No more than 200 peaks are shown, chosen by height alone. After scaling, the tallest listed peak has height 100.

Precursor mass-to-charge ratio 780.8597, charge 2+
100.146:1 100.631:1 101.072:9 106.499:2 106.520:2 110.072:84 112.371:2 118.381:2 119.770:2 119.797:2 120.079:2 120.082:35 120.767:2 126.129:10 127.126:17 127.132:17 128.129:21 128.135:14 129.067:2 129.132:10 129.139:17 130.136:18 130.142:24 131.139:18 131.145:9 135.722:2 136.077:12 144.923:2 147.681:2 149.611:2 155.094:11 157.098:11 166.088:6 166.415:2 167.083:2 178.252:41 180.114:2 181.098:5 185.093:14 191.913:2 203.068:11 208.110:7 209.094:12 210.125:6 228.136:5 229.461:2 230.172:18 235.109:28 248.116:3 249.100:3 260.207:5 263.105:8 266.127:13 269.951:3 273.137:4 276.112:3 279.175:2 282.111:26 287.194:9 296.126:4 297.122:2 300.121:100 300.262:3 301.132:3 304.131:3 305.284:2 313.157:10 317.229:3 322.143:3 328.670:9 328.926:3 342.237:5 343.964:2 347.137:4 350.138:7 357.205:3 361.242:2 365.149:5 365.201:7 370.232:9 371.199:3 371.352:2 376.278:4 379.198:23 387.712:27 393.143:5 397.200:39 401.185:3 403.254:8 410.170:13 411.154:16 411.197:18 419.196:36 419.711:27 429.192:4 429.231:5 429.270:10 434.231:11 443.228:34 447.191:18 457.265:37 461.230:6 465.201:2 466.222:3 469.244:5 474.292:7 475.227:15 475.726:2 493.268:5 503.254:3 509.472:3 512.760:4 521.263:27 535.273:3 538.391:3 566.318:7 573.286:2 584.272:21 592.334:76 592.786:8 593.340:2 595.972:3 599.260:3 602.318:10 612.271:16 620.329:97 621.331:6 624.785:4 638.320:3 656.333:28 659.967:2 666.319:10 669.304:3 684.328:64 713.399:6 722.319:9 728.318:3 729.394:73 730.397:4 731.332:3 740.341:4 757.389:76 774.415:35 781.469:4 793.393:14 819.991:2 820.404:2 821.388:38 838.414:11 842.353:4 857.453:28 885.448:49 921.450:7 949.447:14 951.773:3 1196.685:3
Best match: (tmt)-GM(ox)SYHQPSDFF
Estimated confidence: 99%
Close rivals: none in contention
Modifications: a TMT 6/10/11-plex tag on the N-terminus and oxidation on M2
Elemental formula: C68[13C]4H98N15[15N]O21S
Precursor error: +8.4 ppm
Bond coverage: 8 of 10
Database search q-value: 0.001
Source protein: Methylenetetrahydrofolate reductase (Dhaf_0077, B8FY41)
Protein positions: 153-163
Protein's organism: Desulfitobacterium hafniense
Measured neutral mass: 1559.705 Da
Cleavage: one end was not made by the enzyme
Peak assignments:
166.09: y1 +F
313.16: y2 +F
612.27: y5 +PSD
287.19: b1 +(tmt)-G
434.23: b2 +M(ox)
521.26: b3 +S
684.33: b4 +Y
821.39: b5 +H
411.20: b5++
949.45: b6 +Q
475.23: b6++
624.79: b9++ +PSD
410.17: y3-H2O
722.32: y6-H2O
370.23: b2-CH4SO
457.27: b3-CH4SO
503.25: b3-H2O
620.33: b4-CH4SO
666.32: b4-H2O
757.39: b5-CH4SO
885.45: b6-CH4SO
466.22: b6-H2O++
493.27: a3
656.33: a4
793.39: a5
921.45: a6
282.11: int PSD-H2O
300.12: int PSD
350.14: int SDF
429.19: int YHQ
447.19: int PSDF
101.07: Imm-Q
110.07: Imm-H
120.08: Imm-F
136.08: Imm-Y
230.17: intact tag
126.13: tag reporter
127.13: tag reporter
127.13: tag reporter
128.13: tag reporter
128.14: tag reporter
129.13: tag reporter
129.14: tag reporter
130.14: tag reporter
130.14: tag reporter
131.14: tag reporter
131.15: tag reporter
475.73: b6++ isotope
621.33: b4-CH4SO isotope

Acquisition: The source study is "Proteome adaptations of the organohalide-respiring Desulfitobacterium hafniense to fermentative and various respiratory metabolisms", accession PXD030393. The sample under study is from Desulfitobacterium hafniense DCB-2. The sample: strain: DCB-2; material: cells; extract: OFF-Gel peptide fraction; fraction: 04. Digest: trypsin. The instrument in this experiment was Orbitrap Fusion Lumos; ions were fragmented by HCD.